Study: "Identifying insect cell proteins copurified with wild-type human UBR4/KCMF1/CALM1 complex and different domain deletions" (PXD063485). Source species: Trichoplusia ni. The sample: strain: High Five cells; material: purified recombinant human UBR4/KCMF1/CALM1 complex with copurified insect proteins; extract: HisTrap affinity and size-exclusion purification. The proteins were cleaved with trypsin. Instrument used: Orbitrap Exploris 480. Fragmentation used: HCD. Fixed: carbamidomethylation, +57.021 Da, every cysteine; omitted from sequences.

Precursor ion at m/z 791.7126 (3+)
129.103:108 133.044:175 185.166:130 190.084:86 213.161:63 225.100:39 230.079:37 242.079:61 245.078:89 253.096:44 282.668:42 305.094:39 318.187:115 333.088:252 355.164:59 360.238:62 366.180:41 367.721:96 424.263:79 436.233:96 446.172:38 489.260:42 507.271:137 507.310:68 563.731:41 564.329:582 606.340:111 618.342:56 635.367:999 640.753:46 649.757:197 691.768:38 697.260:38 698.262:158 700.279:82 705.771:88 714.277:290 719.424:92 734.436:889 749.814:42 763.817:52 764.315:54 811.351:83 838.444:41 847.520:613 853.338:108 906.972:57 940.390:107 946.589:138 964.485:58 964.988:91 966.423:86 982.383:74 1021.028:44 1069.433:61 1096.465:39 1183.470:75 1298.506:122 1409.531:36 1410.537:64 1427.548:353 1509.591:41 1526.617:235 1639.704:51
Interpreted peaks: y(3)+ +GRK at 360.238 | y(4)+ +F at 507.310 | y(5)+ +G at 564.329 | y(5)++ at 282.668 | y(6)+ +A at 635.367 | y(6)++ at 318.187 | y(7)+ +V at 734.436 | y(7)++ at 367.721 | y(8)+ +L at 847.520 | y(8)++ at 424.263 | y(9)+ +V at 946.589 | y(15)++ at 838.444 | y(16)++ +H at 906.972 | y(17)++ +N[Deamidated] at 964.485 | y(18)++ +L at 1021.028 | b(3)+ +DGC at 333.088 | b(4)+ +L at 446.172 | b(6)+ +N[Deamidated]H at 698.262 | b(7)+ +I at 811.351 | b(8)+ +E at 940.390 | b(9)+ +E at 1069.433 | b(10)+ +N at 1183.470 | b(11)+ +D at 1298.506 | b(11)++ at 649.757 | b(12)+ +E at 1427.548 | b(12)++ at 714.277 | b(13)+ +V at 1526.617 | b(13)++ at 763.817 | b(14)+ +L at 1639.704 | y(1)-H2O+ at 129.103 | y(6)-NH3+ at 618.342 | b(11)-H2O++ at 640.753 | b(12)-H2O+ at 1409.531 | b(12)-NH3++ at 705.771 | b(13)-NH3+ at 1509.591 | a(3)+ at 305.094 | int(VL-CO) at 185.166 | int(VL) at 213.161 | int(N[Deamidated]H-CO) at 225.100 | int(ND) at 230.079 | int(DE) at 245.078 | int(N[Deamidated]H) at 253.096 | int(LN[Deamidated]H) at 366.180 | imm C(cam) at 133.044 | b(13)++ isotope at 764.315 | y(17)++ isotope at 964.988
Proposed sequence: DGCLN[Deamidated]HIEENDEVLVAGFGRK [confident, 99%]
Error: +3.9 ppm
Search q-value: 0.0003
Protein's organism: Trichoplusia ni
Residues the ladder does not order: D1-C3, G19-K21